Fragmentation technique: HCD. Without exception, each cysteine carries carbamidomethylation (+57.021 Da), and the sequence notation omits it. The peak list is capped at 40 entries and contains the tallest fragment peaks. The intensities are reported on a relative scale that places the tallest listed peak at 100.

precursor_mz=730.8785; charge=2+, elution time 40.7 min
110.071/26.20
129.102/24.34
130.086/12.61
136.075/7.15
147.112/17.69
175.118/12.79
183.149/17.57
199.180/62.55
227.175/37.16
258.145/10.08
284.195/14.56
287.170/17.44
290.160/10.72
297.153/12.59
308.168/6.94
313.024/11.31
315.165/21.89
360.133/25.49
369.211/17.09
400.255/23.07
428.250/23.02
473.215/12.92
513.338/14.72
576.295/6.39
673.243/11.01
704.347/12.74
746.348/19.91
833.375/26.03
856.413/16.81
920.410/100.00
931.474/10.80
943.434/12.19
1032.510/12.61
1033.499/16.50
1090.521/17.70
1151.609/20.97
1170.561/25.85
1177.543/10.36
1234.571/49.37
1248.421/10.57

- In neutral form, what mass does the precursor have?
  1459.742 Da; that is (m/z − 1.00728) times 2.

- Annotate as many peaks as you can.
  360.133 → y3
473.215 → y4
746.348 → y7
833.375 → y8
920.410 → y9
1033.499 → y10
1090.521 → y11
1177.543 → y12
1234.571 → y13
227.175 → b2
284.195 → b3
428.250 → b5
856.413 → y9-64
199.180 → a2
400.255 → a5
258.145 → int LGS
315.165 → int LGSG
110.071 → imm(H)

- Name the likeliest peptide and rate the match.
  ILGSGISSSSVLHGM(+15.99) - 90%